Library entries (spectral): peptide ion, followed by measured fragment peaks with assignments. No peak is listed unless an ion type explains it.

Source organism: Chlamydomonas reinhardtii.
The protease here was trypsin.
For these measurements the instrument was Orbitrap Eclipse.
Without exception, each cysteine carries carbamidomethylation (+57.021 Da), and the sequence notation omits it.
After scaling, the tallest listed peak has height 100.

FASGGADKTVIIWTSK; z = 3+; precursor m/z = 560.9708
191.118	46 a2
219.113	32 b2
234.145	10 y2
335.192	10 y3
521.272	11 y4
554.966	8 p-H2O+++
634.357	13 y5
688.382	11 y13++
688.884	12 y13++ iso1
722.895	7 y14-H2O++
731.898	100 y14++
747.440	23 y6
767.417	22 y15++
846.512	5 y7
947.550	4 y8
Chance of being right: 0.99

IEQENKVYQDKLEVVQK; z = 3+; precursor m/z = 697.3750
215.139	100 a2
243.134	59 b2
257.161	22 y2-H2O
258.108	22 int(EQ)
258.144	28 y2-NH3
275.171	34 y2
371.192	16 b3
374.241	29 y3
422.269	33 y7++
473.308	17 y4
616.667	63 y15+++
625.342	17 y10++
659.680	29 y16+++
691.373	19 p-H2O+++
715.435	36 y6
795.945	20 y13++
841.441	23 b7
843.527	16 y7
860.467	48 y14++
915.490	15 y15-H2O++
915.988	56 y15-NH3++
924.497	79 y15++
958.556	31 y8
980.509	29 y16-NH3++
989.019	43 y16++
1004.508	16 b8
1247.587	17 b10
1249.678	28 y10
Chance of being right: 0.99